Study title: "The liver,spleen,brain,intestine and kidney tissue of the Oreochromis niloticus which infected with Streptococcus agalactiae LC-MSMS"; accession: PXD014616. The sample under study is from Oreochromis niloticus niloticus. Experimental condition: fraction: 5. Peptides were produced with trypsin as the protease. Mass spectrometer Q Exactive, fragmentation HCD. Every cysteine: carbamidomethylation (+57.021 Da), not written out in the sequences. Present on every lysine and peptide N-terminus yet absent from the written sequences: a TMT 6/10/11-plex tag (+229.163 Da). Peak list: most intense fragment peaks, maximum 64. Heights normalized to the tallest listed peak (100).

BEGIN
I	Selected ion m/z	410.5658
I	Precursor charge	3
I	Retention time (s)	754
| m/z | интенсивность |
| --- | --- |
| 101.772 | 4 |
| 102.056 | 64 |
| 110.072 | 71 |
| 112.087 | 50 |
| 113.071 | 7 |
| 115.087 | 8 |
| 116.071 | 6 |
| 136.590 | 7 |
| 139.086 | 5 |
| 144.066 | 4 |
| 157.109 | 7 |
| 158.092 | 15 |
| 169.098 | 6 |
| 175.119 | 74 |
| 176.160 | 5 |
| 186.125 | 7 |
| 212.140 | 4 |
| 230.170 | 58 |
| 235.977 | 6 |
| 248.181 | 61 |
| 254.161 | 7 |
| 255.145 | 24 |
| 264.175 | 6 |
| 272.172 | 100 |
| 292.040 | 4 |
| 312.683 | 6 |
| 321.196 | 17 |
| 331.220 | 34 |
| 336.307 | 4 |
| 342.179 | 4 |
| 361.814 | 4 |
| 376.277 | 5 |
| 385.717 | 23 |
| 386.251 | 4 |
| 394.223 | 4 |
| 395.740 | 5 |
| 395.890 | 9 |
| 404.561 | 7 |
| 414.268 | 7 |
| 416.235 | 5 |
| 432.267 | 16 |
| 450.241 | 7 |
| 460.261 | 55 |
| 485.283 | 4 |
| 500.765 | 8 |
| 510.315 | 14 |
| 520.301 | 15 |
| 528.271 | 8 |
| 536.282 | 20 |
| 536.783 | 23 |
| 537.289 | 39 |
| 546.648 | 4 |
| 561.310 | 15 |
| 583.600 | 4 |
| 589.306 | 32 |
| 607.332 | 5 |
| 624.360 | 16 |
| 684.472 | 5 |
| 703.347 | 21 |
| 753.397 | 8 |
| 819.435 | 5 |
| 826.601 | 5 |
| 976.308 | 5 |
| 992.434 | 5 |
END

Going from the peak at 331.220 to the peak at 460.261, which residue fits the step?
Between the peaks lies a gap of 129.041, matching glutamate (E), for which the residue mass is 129.043.

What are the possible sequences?
TEENVRPR (almost certain, 99%)

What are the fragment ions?
y1 175.12; y2 272.17; y2^2+ 136.59; y4^2+ 264.18; y5^2+ 321.20; y6^2+ 385.72; y7^2+ 450.24; b1 331.22; b2 460.26; b3 589.31; b4 703.35; y1-H2O 157.11; y1-NH3 158.09; y2-H2O 254.16; y2-NH3 255.15; y4-NH3 510.32; y5-NH3 624.36; y5-NH3^2+ 312.68; y6-NH3 753.40; a2 432.27; a3 561.31; p-H2O^3+ 404.56; imm(E) 102.06; imm(R-NH3) 112.09; cleaved tag 230.17

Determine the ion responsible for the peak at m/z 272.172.
m/z 272.172 is labelled y2, which refers to the last 2 residues (PR), charge 1+.

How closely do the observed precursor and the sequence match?
Computed m/z 410.5648, giving +2.3 ppm error.

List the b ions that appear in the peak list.
b1, b2, b3 and b4.